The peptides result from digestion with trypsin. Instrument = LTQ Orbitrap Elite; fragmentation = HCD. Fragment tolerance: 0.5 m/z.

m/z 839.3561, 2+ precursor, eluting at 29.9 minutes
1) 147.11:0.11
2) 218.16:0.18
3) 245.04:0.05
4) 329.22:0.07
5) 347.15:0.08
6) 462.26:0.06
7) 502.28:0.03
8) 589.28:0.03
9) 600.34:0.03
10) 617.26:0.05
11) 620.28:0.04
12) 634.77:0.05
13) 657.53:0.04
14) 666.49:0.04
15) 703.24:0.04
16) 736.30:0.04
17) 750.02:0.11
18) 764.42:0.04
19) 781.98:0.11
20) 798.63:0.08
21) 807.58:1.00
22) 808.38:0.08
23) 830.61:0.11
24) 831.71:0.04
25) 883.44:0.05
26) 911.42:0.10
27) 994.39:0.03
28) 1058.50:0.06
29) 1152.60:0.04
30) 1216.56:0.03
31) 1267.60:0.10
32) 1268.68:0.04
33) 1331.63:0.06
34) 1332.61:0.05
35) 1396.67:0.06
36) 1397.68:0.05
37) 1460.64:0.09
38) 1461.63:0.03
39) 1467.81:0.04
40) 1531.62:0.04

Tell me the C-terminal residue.
Lysine, written K.

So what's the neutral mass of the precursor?
The m/z less the proton mass (1.00728), all multiplied by 2, is 1676.698 Da.

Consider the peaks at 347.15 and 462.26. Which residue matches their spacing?
gap=115.11; residue=aspartate (D); residue mass=115.03

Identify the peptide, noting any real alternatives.
DTERDFFM(+15.99)SADEAK, probability 99%

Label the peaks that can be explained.
  147.11 y1
  218.16 y2
  329.22 y3-H2O
  347.15 y3
  462.26 y4
  502.28 b4
  589.28 a5
  600.34 b5-NH3
  617.26 b5
  620.28 y6
  736.30 a6
  764.42 b6
  781.98 y13(2+)
  830.61 parent-H2O(2+)
  883.44 a7
  911.42 b7
  1058.50 b8
  1216.56 b10
  1331.63 b11
  1460.64 b12
  1531.62 b13

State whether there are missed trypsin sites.
Missed cleavage count: 1; located after R4.

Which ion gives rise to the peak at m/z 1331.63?
Identity of m/z 1331.63: b11 - the first 11 residues (DTERDFFMSAD), charge 1+.

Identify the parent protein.
ATP-dependent Clp protease proteolytic subunit (clpP, B8I8F5, Ruminiclostridium cellulolyticum), residues 168 to 181.

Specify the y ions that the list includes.
y1, y2, y3, y4, y6 and y13.